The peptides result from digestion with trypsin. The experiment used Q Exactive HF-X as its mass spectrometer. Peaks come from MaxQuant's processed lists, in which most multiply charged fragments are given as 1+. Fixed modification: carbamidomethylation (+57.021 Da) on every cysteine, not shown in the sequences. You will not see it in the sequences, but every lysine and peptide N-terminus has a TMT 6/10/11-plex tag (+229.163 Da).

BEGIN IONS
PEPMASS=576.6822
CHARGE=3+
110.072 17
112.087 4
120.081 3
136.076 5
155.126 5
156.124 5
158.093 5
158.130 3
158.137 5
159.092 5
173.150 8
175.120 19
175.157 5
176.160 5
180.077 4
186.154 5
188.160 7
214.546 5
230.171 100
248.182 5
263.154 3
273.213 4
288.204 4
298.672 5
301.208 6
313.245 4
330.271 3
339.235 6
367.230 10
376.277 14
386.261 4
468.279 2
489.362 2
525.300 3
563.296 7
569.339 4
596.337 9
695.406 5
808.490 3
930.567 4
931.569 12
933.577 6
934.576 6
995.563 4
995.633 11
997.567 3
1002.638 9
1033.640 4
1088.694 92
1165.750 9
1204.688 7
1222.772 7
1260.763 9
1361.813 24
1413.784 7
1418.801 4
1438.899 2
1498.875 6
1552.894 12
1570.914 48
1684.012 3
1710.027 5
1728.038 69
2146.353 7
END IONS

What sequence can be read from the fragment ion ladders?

The precursor at m/z 576.6822 with charge 3+ has a neutral mass of 1727.025 Da.

y-ion ladder, read starting at the C-terminus, from H2O plus a proton (19.018):
y1 175.120: +156.102 = R
y(n) 563.296: +388.176 = a gap (residues unknown)
y(n) 1033.640: +470.344 = tentatively K(+229.16) + L/I, order unknown
y(n) 1260.763: +227.123 = tentatively A + R, or L/I + N, or Q + V, order unknown
y(n) 1361.813: +101.050 = T
Beyond the last y ion, up to the whole peptide (MH+): 366.22 = H with the terminal +229.16

For the b series, read from the N-terminus and start from a proton (1.007):
b1 367.230: +366.223 = H with the terminal +229.16
b2 468.279: +101.049 = T
b3 525.300: +57.021 = G
b4 596.337: +71.037 = A
b5 695.406: +99.069 = V
b6 808.490: +113.084 = L/I
b7 1165.750: +357.260 = K(+229.16)
b8 1222.772: +57.022 = G

From b 1222.772, y 175.120 and the neutral mass: 331.15 = a gap (residues unknown)

Sequence with mass gaps: HTGAVLKG[331.15]R. Leu and Ile weigh the same, so both are written L.

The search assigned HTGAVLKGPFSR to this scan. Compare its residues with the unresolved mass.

331.15 = PFS (calculated 331.153)
Its calculated mass is 1727.025 Da, and the precursor gives 1727.025.

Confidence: very strong, 99%
Assigned peaks: imm(H) (110.072), imm(R-NH3) (112.087), imm(F) (120.081), y1-NH3 (158.093), y1 (175.120), tag ion (230.171), b3++ (263.154), b4++ (298.672), a1 (339.235), b1 (367.230), b2 (468.279), b3 (525.300), y5 (563.296), b4 (596.337), b5 (695.406), b6 (808.490), y7 (1033.640), b7 (1165.750), b8 (1222.772), y10 (1260.763), y11 (1361.813), p (1728.038)